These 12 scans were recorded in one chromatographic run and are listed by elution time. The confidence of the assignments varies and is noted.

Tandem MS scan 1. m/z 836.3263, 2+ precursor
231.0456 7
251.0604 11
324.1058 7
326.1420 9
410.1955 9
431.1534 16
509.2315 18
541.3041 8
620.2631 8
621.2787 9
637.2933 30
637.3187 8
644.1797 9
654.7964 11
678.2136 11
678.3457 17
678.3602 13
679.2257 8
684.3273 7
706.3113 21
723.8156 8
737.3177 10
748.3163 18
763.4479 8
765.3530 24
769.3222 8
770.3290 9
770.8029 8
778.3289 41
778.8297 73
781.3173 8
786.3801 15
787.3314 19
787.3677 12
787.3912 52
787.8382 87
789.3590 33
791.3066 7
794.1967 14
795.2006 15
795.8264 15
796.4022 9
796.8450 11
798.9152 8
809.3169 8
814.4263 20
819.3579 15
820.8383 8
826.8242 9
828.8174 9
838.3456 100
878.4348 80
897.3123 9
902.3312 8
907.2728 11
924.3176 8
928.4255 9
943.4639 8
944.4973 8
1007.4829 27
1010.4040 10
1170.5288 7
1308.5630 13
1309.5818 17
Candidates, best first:
  S(ph)C(cam)SSYELQQQSM(ox)K | tentative
  SC(cam)S(ph)SYELQQQSM(ox)K | doubtful
  SC(cam)SS(ph)YELQQQSM(ox)K | doubtful
Too few site-determining ions to place the modification firmly.
Precursor neutral mass: 1670.638 Da
Peak labels under the best match: {"y7": 878.4348, "y5": 637.2933, "y8": 1007.4829, "y6": 765.3530, "prec-98^2+": 787.3314, "y6-17": 748.3163, "y4": 509.2315, "b6": 794.1967, "b7": 907.2728, "b7-98": 809.3169, "y5-17": 620.2631, "y9": 1170.5288}

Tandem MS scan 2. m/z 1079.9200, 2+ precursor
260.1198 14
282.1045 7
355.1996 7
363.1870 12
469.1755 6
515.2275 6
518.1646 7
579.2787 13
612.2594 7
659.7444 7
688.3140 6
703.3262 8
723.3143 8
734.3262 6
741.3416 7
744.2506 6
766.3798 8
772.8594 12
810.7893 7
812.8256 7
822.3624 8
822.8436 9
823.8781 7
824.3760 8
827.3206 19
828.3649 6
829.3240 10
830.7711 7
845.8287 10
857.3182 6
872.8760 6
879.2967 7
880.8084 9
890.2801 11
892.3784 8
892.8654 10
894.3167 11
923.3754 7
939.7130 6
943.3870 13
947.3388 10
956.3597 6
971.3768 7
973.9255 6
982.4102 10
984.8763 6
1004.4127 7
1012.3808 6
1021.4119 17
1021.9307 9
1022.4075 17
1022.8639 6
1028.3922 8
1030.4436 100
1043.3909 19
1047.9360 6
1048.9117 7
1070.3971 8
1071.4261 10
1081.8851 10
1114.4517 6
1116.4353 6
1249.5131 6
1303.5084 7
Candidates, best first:
  SATLSS(ph)TESTASEM(ox)QEEM(ox)K | doubtful
  SATLS(ph)STESTASEM(ox)QEEM(ox)K | doubtful
  SATLSSTES(ph)TASEM(ox)QEEM(ox)K | doubtful
  SATLSST(ph)ESTASEM(ox)QEEM(ox)K | doubtful
Too few site-determining ions to place the modification firmly.
Precursor neutral mass: 2157.825 Da
Peak labels under the best match: {"y8": 1043.3909, "y6": 827.3206, "b3": 260.1198, "a8": 829.3240, "b8": 857.3182, "b11": 1116.4353, "y7": 956.3597}

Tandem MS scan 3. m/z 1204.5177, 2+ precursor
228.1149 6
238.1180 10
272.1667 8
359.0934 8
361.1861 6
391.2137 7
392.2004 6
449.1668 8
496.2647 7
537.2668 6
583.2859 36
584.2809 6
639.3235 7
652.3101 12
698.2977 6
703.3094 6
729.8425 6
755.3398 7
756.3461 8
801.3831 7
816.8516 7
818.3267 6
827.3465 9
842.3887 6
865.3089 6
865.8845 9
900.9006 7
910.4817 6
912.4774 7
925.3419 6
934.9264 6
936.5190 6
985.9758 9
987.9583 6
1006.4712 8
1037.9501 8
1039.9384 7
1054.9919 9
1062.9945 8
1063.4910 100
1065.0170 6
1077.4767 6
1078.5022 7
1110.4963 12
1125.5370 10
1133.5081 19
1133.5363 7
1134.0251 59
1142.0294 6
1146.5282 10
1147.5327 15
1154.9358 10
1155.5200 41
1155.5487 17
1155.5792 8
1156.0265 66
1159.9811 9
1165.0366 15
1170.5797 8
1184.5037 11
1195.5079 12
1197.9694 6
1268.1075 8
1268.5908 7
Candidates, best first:
  T(ph)TPPPGRPPAPSSEEEDGEAVAH | doubtful
  TT(ph)PPPGRPPAPSSEEEDGEAVAH | doubtful
Too few site-determining ions to place the modification firmly.
Precursor neutral mass: 2407.021 Da
Peak labels under the best match: {"y21^2+": 1063.4910, "y6": 583.2859, "prec-98^2+": 1155.5487, "prec-18^2+": 1195.5079, "y21-17^2+": 1054.9919, "y8": 827.3465, "y20-17^2+": 1006.4712, "y7": 698.2977, "internal PPAPSS": 537.2668}

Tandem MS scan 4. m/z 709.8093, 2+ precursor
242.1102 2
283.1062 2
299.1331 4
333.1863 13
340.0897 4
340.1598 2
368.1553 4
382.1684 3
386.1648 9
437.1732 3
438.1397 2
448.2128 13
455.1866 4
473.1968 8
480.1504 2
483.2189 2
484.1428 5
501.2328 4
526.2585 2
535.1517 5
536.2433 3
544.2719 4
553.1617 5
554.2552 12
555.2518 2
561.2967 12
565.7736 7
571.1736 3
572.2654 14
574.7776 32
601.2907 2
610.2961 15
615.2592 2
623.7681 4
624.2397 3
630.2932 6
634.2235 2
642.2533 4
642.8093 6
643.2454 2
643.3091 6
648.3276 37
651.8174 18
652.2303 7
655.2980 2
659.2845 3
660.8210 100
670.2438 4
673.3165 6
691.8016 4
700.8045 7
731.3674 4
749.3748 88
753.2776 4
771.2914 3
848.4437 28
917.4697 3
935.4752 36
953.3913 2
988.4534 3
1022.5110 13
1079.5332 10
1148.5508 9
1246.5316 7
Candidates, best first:
  TAS(ph)GSSVTSLDGTR | confident
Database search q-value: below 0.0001
Precursor neutral mass: 1417.604 Da
Peak labels: {"prec-98^2+": 660.8210, "y7": 749.3748, "y6": 648.3276, "y9": 935.4752, "y12-98^2+": 574.7776, "y8": 848.4437, "y13-98^2+": 610.2961, "b7-98": 572.2654, "y4": 448.2128, "y3": 333.1863, "y10": 1022.5110, "y5": 561.2967, "y11": 1079.5332, "y12-98": 1148.5508, "b5-98": 386.1648, "b6-98": 473.1968, "prec-18^2+": 700.8045, "b7-18": 652.2303, "y12": 1246.5316, "b8-98": 673.3165, "b5": 484.1428, "b6-18": 553.1617, "b3": 340.0897, "b4-98": 299.1331, "b8-18": 753.2776, "y5-17": 544.2719, "b7": 670.2438, "y7-18": 731.3674, "y12^2+": 623.7681, "b8": 771.2914, "y9-18": 917.4697, "b6": 571.1736, "b11-98": 988.4534, "y13^2+": 659.2845, "b10-18": 953.3913, "b3-98": 242.1102, "y12-17^2+": 615.2592}

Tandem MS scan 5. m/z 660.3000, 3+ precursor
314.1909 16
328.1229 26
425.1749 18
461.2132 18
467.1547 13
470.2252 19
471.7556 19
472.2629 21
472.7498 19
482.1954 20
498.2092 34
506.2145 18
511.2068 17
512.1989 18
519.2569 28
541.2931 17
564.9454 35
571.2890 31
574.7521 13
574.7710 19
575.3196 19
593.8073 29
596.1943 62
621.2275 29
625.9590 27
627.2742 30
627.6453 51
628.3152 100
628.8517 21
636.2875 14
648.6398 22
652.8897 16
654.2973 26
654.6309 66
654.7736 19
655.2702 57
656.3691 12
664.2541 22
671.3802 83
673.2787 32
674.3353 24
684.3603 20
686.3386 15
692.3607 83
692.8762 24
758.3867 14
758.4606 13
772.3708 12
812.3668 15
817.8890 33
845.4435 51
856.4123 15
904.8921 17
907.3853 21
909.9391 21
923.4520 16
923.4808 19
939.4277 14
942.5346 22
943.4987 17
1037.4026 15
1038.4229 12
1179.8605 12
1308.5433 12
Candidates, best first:
  LGS(ph)EEPSKEPSSPSAQLR | fairly confident
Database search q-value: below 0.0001
Precursor neutral mass: 1977.878 Da
Peak labels: {"y13^2+": 692.3607, "y6": 671.3802, "prec-17^3+": 654.6309, "b5": 596.1943, "y8": 845.4435, "prec-98^3+": 627.6453, "prec-18^3+": 654.2973, "y9^2+": 471.7556, "b9-98^2+": 470.2252, "b12^2+": 654.7736, "y16^2+": 904.8921, "b9": 1037.4026, "b9-98": 939.4277, "b4": 467.1547, "b12": 1308.5433}

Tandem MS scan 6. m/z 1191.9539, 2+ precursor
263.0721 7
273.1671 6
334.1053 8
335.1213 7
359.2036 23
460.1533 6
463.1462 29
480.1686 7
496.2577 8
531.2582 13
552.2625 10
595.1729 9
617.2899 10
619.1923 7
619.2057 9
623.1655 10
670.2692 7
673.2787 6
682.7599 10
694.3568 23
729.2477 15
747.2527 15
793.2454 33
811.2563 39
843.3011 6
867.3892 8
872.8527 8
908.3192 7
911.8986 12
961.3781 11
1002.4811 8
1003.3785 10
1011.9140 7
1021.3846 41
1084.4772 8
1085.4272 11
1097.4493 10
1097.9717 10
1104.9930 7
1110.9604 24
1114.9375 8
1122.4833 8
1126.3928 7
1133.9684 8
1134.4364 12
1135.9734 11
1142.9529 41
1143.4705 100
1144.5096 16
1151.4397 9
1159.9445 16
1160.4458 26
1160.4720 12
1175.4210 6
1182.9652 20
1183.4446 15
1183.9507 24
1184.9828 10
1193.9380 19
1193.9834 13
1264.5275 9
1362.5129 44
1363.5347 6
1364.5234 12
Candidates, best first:
  DM(ox)AEC(cam)STPLPEDC(cam)S(ph)PTHSPR | confident
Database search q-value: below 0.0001
Precursor neutral mass: 2381.893 Da
Peak labels: {"b12": 1362.5129, "prec-98^2+": 1142.9529, "b9": 1021.3846, "b7": 811.2563, "b7-18": 793.2454, "b4": 463.1462, "prec-64^2+ iso1": 1160.4458, "prec-17^2+ iso1": 1183.9507, "y3": 359.2036, "y6": 694.3568, "prec-18^2+": 1182.9652, "prec-64^2+": 1159.9445, "prec-17^2+": 1183.4446, "y16-98^2+": 911.8986, "y19^2+": 1134.4364, "internal PLPED": 552.2625, "b9-18": 1003.3785, "y11-98": 1264.5275, "y4": 496.2577, "b3": 334.1053, "b8": 908.3192, "b2": 263.0721}

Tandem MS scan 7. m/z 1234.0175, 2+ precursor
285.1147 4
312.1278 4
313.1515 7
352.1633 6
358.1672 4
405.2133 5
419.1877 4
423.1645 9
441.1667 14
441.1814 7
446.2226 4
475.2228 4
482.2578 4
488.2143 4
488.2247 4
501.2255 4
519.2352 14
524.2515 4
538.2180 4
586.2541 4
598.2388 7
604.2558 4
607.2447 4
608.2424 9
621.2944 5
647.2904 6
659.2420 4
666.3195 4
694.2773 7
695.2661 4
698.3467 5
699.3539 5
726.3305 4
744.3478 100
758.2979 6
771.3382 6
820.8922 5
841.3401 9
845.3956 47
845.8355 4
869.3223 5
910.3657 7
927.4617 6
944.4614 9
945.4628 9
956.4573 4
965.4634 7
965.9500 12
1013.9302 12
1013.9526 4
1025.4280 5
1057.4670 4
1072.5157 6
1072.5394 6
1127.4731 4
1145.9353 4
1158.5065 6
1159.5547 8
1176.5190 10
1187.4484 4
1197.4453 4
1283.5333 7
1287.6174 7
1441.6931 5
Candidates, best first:
  (pyro)-QGGSQPSSFS(ph)PGQSQVTPQDQEK | leaning
  (pyro)-QGGSQPSS(ph)FSPGQSQVTPQDQEK | doubtful
  (pyro)-QGGSQPS(ph)SFSPGQSQVTPQDQEK | doubtful
Too few site-determining ions to place the modification firmly.
Precursor neutral mass: 2466.020 Da
Peak labels under the best match: {"y6": 744.3478, "y7": 845.3956, "y4": 519.2352, "b5": 441.1667, "y18^2+": 1013.9302, "b9-18": 841.3401, "y8 iso1": 945.4628, "b7-17": 608.2424, "b5-18": 423.1645, "y8": 944.4614, "y10": 1159.5547, "b8-18": 694.2773, "internal PQDQE": 598.2388, "y11": 1287.6174, "y9": 1072.5157, "y5": 647.2904, "y13": 1441.6931, "b11-98": 1025.4280, "y4-18": 501.2255, "internal PSSF": 419.1877, "b7-18": 607.2447, "y6-18": 726.3305, "b6": 538.2180, "b8-17": 695.2661}

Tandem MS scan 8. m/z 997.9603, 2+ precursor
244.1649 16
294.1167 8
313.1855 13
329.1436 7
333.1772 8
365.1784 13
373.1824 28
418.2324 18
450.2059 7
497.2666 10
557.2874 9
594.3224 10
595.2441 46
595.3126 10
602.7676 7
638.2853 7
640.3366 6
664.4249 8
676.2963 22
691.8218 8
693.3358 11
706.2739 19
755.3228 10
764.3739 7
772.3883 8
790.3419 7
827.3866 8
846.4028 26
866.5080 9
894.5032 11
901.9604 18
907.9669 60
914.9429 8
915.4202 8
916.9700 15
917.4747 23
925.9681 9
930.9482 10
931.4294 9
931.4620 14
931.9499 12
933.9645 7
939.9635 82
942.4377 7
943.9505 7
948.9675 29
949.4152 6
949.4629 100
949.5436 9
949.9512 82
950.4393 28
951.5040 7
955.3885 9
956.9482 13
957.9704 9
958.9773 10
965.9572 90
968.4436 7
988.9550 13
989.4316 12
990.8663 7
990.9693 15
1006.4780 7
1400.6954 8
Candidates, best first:
  SERPPTILM(ox)TEEPSS(ph)PK | fairly confident
  SERPPTILM(ox)TEEPS(ph)SPK | doubtful
Too few site-determining ions to place the modification firmly.
Precursor neutral mass: 1993.906 Da
Peak labels under the best match: {"prec-64^2+": 965.9572, "y5": 595.2441, "prec-98^2+": 948.9675, "b3": 373.1824, "y6-18": 706.2739, "y2": 244.1649, "y3-98": 313.1855, "prec-18^2+": 988.9550, "b8": 894.5032, "y5-98": 497.2666, "a8": 866.5080, "b15-98^2+": 827.3866}

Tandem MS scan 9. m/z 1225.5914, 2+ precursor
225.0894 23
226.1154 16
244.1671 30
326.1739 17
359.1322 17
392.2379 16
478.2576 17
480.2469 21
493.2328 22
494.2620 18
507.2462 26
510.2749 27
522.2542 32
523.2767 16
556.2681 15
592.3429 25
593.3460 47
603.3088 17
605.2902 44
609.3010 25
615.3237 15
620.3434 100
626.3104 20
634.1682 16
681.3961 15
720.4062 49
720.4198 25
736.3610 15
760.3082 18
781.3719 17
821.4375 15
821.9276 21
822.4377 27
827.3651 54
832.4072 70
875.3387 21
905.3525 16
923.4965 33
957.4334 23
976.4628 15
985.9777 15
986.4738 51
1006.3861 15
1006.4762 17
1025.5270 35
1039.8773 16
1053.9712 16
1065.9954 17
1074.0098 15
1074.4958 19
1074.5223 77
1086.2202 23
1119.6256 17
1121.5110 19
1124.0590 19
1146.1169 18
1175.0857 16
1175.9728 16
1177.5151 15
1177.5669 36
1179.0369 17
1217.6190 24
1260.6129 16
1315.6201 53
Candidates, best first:
  TTTPPPSQIPDPPFSS(ph)PITPHR | leaning
  TTTPPPSQIPDPPFS(ph)SPITPHR | doubtful
Too few site-determining ions to place the modification firmly.
Precursor neutral mass: 2449.168 Da
Peak labels under the best match: {"y11": 1315.6201, "b9": 923.4965, "y4": 510.2749, "y6": 720.4198, "y11-98": 1217.6190, "y8-17": 957.4334, "b5-18": 480.2469, "y9": 1121.5110, "y21^2+": 1175.0857, "y19^2+": 1074.0098}

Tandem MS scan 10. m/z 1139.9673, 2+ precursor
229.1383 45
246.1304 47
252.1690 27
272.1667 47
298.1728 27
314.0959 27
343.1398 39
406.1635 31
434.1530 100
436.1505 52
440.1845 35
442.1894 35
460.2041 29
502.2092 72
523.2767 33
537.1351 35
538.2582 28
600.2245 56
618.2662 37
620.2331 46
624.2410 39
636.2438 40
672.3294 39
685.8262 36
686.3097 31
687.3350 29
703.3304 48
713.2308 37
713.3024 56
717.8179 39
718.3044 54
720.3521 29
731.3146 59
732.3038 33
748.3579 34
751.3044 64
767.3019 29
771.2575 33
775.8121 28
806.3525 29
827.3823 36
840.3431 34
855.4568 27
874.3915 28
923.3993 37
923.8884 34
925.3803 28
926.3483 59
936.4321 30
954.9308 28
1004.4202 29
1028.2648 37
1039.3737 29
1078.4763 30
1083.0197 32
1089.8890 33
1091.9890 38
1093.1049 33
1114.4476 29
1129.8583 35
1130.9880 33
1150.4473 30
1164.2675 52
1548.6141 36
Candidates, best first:
  C(cam)IC(cam)PSLPYS(ph)PVSSPQSS(ph)PR | tentative
  C(cam)IC(cam)PSLPYSPVSS(ph)PQSS(ph)PR | doubtful
  C(cam)IC(cam)PSLPY(ph)SPVSSPQSS(ph)PR | doubtful
  C(cam)IC(cam)PSLPYSPVS(ph)SPQSS(ph)PR | doubtful
Too few site-determining ions to place the modification firmly.
Precursor neutral mass: 2277.920 Da
Peak labels under the best match: {"b3": 434.1530, "y6": 751.3044, "b6": 731.3146, "b6-18": 713.3024, "b5-18": 600.2245, "a6": 703.3304, "a2": 246.1304, "y2": 272.1667, "y5-18": 636.2438, "internal PYS(ph)PV": 624.2410, "y16^2+": 923.3993, "y13": 1548.6141, "a3": 406.1635, "y16-98^2+": 874.3915, "y8": 925.3803}

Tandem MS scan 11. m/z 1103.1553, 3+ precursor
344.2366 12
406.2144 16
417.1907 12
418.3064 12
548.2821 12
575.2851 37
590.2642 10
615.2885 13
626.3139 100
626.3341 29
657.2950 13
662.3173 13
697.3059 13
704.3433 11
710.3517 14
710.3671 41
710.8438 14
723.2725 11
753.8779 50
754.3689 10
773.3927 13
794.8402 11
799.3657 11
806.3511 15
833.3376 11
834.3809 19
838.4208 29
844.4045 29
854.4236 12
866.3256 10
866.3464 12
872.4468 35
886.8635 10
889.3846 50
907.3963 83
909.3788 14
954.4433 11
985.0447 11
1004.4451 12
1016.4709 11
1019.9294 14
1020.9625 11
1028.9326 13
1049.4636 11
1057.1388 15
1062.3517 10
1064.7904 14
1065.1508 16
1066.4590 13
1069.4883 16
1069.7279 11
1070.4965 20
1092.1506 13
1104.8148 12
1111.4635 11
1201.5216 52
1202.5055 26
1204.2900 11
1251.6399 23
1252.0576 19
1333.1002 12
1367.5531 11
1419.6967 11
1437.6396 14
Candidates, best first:
  M(ox)LSVQC(cam)ATPS(ph)PPTS(ph)PASPAPPANPLSSESPR | tentative
  M(ox)LSVQC(cam)ATPSPPTS(ph)PAS(ph)PAPPANPLSSESPR | doubtful
  M(ox)LSVQC(cam)ATPS(ph)PPTSPAS(ph)PAPPANPLSSESPR | doubtful
  M(ox)LSVQC(cam)ATPSPPT(ph)S(ph)PASPAPPANPLSSESPR | doubtful
Too few site-determining ions to place the modification firmly.
Precursor neutral mass: 3306.444 Da
Peak labels under the best match: {"y12^2+": 626.3139, "b8": 907.3963, "y15^2+": 753.8779, "b8-18": 889.3846, "y14^2+": 710.3671, "b5": 575.2851, "y8": 872.4468, "y12": 1251.6399, "prec-98^3+": 1070.4965, "b7": 806.3511, "y6": 662.3173, "b9": 1004.4451, "internal PAPPAN": 548.2821, "y8-18": 854.4236, "y14": 1419.6967}

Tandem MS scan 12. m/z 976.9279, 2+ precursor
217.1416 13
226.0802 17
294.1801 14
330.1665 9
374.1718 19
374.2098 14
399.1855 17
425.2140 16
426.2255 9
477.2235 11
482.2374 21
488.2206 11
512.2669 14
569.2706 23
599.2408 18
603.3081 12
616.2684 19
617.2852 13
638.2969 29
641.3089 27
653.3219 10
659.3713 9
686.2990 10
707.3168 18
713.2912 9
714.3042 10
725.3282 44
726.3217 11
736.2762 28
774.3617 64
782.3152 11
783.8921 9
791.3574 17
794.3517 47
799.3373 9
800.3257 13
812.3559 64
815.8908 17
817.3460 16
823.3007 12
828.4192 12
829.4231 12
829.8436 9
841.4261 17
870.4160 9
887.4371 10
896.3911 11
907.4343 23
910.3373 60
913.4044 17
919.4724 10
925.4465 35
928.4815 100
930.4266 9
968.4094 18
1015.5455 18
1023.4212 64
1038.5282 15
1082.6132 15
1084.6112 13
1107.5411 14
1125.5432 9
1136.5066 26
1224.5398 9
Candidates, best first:
  MLENQNSLLSSS(ph)SGMFK | fairly confident
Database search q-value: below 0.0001
Precursor neutral mass: 1951.841 Da
Peak labels: {"y9": 1023.4212, "y8-98": 812.3559, "y8": 910.3373, "y7-98": 725.3282, "y9-98": 925.4465, "y6-98": 638.2969, "y6": 736.2762, "y10": 1136.5066, "y5": 569.2706, "y4": 482.2374, "b5": 616.2684, "b3": 374.1718, "prec-17^2+": 968.4094, "b5-17": 599.2408, "b8-17": 913.4044, "b7": 817.3460, "y3": 425.2140, "y10-98": 1038.5282, "y2": 294.1801, "b7-17": 800.3257, "y7": 823.3007, "b4": 488.2206, "b8": 930.4266, "b6-17": 713.2912, "b7-18": 799.3373, "y11-98": 1125.5432}

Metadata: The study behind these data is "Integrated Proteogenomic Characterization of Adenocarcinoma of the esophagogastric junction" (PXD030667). The biological source of the sample is Homo sapiens. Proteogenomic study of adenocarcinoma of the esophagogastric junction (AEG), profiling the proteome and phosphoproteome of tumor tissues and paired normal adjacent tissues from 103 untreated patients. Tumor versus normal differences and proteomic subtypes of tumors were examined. The peptides come from proteins digested with trypsin. Instrument of acquisition: autoflex.